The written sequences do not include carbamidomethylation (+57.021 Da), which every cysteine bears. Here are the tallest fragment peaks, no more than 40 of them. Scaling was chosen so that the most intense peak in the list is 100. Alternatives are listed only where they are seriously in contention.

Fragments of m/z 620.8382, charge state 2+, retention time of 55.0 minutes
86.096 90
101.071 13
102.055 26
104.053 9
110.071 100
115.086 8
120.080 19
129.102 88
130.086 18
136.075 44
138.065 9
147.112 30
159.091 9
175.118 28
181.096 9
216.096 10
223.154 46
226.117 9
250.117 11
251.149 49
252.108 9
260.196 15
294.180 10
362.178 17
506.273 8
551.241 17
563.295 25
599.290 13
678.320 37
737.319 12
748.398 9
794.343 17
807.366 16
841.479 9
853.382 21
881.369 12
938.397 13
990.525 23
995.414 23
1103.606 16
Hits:
* HLEINMDKLK (99%)
Formula: C54H93N15O16S
Theoretical neutral mass: 1239.6645 Da
Mass error: -2.2 ppm
Matched intensity: 59%
Cleavages seen: 6 of 9
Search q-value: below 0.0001
Neutral mass: 1239.662 Da
Order taken from the database: E3-I4, N5-D7
Marked peaks:
| m/z | ion |
|---|---|
| 147.11 | y1 |
| 260.20 | y2 |
| 748.40 | y6 |
| 990.53 | y8 |
| 1103.61 | y9 |
| 251.15 | b2 |
| 853.38 | b7 |
| 129.10 | y1-H2O |
| 130.09 | y1-NH3 |
| 362.18 | b3-H2O |
| 223.15 | a2 |
| 86.10 | immonium L/I |
| 102.06 | immonium E |
| 104.05 | immonium M |
| 110.07 | immonium H |

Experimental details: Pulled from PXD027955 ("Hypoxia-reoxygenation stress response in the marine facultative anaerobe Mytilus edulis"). Source organism: Mytilus edulis. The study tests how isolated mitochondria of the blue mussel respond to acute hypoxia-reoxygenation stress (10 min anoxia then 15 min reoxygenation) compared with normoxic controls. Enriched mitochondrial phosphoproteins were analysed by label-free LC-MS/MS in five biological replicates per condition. The sample: material: digestive gland mitochondria; extract: phosphoprotein enrichment; treatment: hypoxia-reoxygenation (10 min anoxia, 15 min reoxygenation). Proteins were cut into peptides with trypsin. These spectra were measured on Q Exactive.